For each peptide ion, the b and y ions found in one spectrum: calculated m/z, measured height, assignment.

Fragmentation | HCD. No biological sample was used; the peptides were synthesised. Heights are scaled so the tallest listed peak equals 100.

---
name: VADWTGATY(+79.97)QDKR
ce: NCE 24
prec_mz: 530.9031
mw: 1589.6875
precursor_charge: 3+
mass: [1119.483, 1018.435, 961.414, 890.377, 789.329, 746.317, 710.798, 653.285, 560.245, 509.721, 481.211, 472.219, 445.692, 303.214, 286.140, 175.119, 171.113]
i: [2, 4, 1, 2, 1, 65, 100, 22, 28, 15, 1, 1, 2, 5, 5, 1, 17]
ann: ["y9", "y8", "y7", "y6", "y5", "y12++", "y11++", "y10++", "y9++", "y8++", "y7++", "b4", "y6++", "y2", "b3", "y1", "b2"]

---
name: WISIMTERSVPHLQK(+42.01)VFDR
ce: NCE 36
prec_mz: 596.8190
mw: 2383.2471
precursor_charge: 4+
mass: [1181.643, 1084.590, 1043.049, 1017.519, 999.533, 947.531, 942.991, 877.471, 834.447, 733.397, 706.388, 695.702, 666.691, 628.996, 591.325, 542.799, 536.283, 437.214, 300.171, 175.119]
i: [30, 23, 49, 22, 23, 88, 77, 49, 100, 29, 61, 75, 24, 11, 50, 18, 35, 24, 6, 85]
ann: ["y9", "y8", "y17++", "b8", "y16++", "y7", "y15++", "y14++", "y6", "y18+++", "y5", "y17+++", "y16+++", "y15+++", "y9++", "y8++", "y4", "y3", "b2", "y1"]

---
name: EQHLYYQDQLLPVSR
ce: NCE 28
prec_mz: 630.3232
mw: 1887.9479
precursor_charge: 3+
mass: [1318.606, 1205.522, 1077.464, 962.437, 927.526, 880.460, 834.378, 812.499, 684.440, 671.315, 659.807, 603.265, 571.356, 539.235, 508.251, 481.722, 458.272, 395.167, 361.219, 286.182, 262.151, 229.640, 175.119]
i: [5, 9, 7, 6, 7, 7, 10, 5, 23, 11, 7, 12, 40, 6, 6, 7, 100, 4, 4, 3, 2, 15, 8]
ann: ["b10", "b9", "b8", "b7", "y8", "y14++", "b6", "y7", "y6", "b5", "b10++", "b9++", "y5", "b8++", "b4", "b7++", "y4", "b3", "y3", "y5++", "y2", "y4++", "y1"]

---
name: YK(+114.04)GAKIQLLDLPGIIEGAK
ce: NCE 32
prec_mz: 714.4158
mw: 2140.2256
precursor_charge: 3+
mass: [1357.784, 1244.700, 1125.651, 1016.589, 1012.567, 903.505, 897.540, 868.519, 784.456, 775.446, 756.433, 687.404, 679.396, 662.362, 630.382, 622.854, 565.340, 534.267, 517.298, 508.798, 452.256, 406.208, 404.214, 392.732, 275.171, 218.150, 147.113, 136.074]
i: [6, 8, 13, 9, 24, 10, 12, 9, 100, 10, 3, 13, 8, 6, 4, 31, 7, 6, 15, 14, 7, 10, 16, 31, 13, 2, 15, 27]
ann: ["b11", "b10", "y11", "b8", "y10", "b7", "y9", "y17++", "y8", "b6", "b13++", "y7", "b11++", "b5", "y6", "b10++", "b9++", "b4", "y5", "b8++", "b7++", "b2", "y4", "y8++", "y3", "y2", "y1", "immonium Y"]

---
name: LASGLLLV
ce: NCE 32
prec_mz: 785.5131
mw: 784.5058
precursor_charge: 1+
mass: [668.434, 555.350, 442.266, 344.254, 329.182, 272.160, 231.170, 185.128]
i: [11, 57, 100, 3, 47, 3, 7, 5]
ann: ["b7", "b6", "b5", "y3", "b4", "b3", "y2", "b2"]

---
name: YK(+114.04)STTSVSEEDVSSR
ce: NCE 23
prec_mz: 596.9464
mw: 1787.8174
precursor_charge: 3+
mass: [1097.511, 1007.464, 968.468, 908.396, 881.436, 821.364, 782.368, 764.344, 720.828, 695.336, 692.321, 671.294, 613.780, 563.278, 549.259, 547.752, 504.236, 484.738, 454.701, 448.251, 441.222, 411.185, 406.208, 391.688, 349.183, 346.664, 282.143, 262.151, 175.119, 136.074]
i: [9, 4, 14, 100, 61, 49, 56, 39, 4, 7, 91, 21, 10, 72, 7, 4, 10, 27, 46, 30, 8, 6, 5, 4, 47, 5, 3, 10, 7, 12]
ann: ["b9", "y9", "b8", "y8", "b7", "y7", "b6", "b13++", "b12++", "b5", "y6", "b11++", "b10++", "y5", "b9++", "y10++", "y9++", "b8++", "y8++", "y4", "b7++", "y7++", "b2", "b6++", "y3", "y6++", "y5++", "y2", "y1", "immonium Y"]

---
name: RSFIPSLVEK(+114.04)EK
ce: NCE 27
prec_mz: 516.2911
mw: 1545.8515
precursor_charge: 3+
mass: [1043.573, 1029.573, 946.520, 900.530, 859.488, 801.462, 746.404, 688.378, 647.336, 636.359, 522.290, 518.293, 515.290, 504.293, 450.769, 430.248, 401.235, 391.209, 373.706, 344.692, 324.172, 301.176, 276.155, 147.113]
i: [11, 2, 20, 6, 20, 76, 90, 69, 100, 2, 41, 33, 1, 96, 3, 5, 4, 21, 17, 8, 2, 6, 6, 4]
ann: ["y8", "b9", "y7", "b8", "y6", "b7", "y5", "b6", "y4", "b10++", "y8++", "y3", "b9++", "b4", "b8++", "y6++", "b7++", "b3", "y5++", "b6++", "y4++", "b5++", "y2", "y1"]

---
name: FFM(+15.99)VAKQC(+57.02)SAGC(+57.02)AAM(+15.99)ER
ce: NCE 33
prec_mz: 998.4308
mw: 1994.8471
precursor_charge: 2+
mass: [1455.614, 1384.577, 1256.482, 1128.423, 968.392, 924.897, 881.360, 868.439, 851.362, 810.323, 777.845, 740.380, 728.310, 692.792, 612.285, 593.271, 541.248, 522.234, 442.180, 304.162, 295.144, 175.119]
i: [38, 50, 81, 92, 42, 8, 27, 23, 23, 27, 8, 8, 31, 46, 35, 12, 35, 8, 100, 8, 38, 35]
ann: ["y13", "y12", "y11", "y10", "y9", "y16++", "y8", "b7", "y15++", "y7", "y14++", "b6", "y13++", "y12++", "b5", "y5", "b4", "y4", "b3", "y2", "b2", "y1"]

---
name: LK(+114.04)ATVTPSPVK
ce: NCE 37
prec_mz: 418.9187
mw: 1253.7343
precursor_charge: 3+
mass: [728.430, 628.366, 627.382, 528.314, 527.319, 430.266, 427.266, 356.229, 343.234, 264.661, 264.163, 246.181, 147.113]
i: [1, 15, 12, 36, 48, 45, 10, 10, 100, 10, 17, 20, 42]
ann: ["b6", "y6", "b5", "b4", "y5", "y4", "b3", "b2", "y3", "b4++", "y5++", "y2", "y1"]

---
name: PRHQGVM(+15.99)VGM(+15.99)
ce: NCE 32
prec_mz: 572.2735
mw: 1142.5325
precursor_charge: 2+
mass: [978.494, 921.472, 890.386, 822.404, 675.369, 576.300, 519.279, 489.751, 469.179, 461.240, 411.706, 391.220, 338.188, 322.143, 254.161, 223.075, 166.053]
i: [12, 13, 4, 19, 32, 6, 10, 15, 5, 12, 81, 11, 17, 16, 40, 41, 100]
ann: ["b9", "b8", "y8", "b7", "b6", "b5", "b4", "b9++", "y4", "b8++", "b7++", "b3", "b6++", "y3", "b2", "y2", "y1"]

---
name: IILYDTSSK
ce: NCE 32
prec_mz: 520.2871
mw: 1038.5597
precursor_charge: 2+
mass: [926.483, 813.399, 700.315, 537.251, 422.225, 407.203, 340.259, 321.177, 234.145, 227.175, 147.113]
i: [15, 100, 31, 13, 13, 2, 4, 6, 2, 54, 4]
ann: ["y8", "y7", "y6", "y5", "y4", "y7++", "b3", "y3", "y2", "b2", "y1"]

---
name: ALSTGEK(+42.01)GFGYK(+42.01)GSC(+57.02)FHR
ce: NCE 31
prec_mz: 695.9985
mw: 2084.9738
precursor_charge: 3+
mass: [1357.611, 1300.589, 1153.521, 1096.499, 951.434, 933.436, 907.918, 857.394, 764.362, 763.330, 706.309, 679.309, 619.277, 577.264, 467.222, 382.169, 312.178, 272.160, 185.128, 175.119]
i: [38, 16, 57, 17, 63, 70, 21, 39, 66, 100, 9, 46, 23, 18, 19, 5, 18, 6, 60, 39]
ann: ["y11", "y10", "y9", "y8", "y16++", "y7", "y15++", "y14++", "y12++", "y6", "y5", "y11++", "y4", "y9++", "y7++", "y6++", "y2", "b3", "b2", "y1"]

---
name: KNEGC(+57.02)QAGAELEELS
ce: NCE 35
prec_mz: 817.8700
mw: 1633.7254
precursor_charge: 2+
mass: [1416.606, 1287.563, 1158.521, 1045.437, 916.394, 845.357, 788.336, 717.298, 708.807, 644.285, 589.240, 579.764, 523.222, 458.701, 429.209, 423.182, 394.671, 348.177, 219.134, 106.050]
i: [12, 16, 28, 100, 51, 24, 41, 22, 3, 9, 15, 15, 35, 19, 8, 12, 4, 6, 49, 21]
ann: ["b13", "b12", "b11", "b10", "b9", "b8", "b7", "b6", "b13++", "b12++", "b5", "b11++", "b10++", "b9++", "b4", "b8++", "b7++", "y3", "y2", "y1"]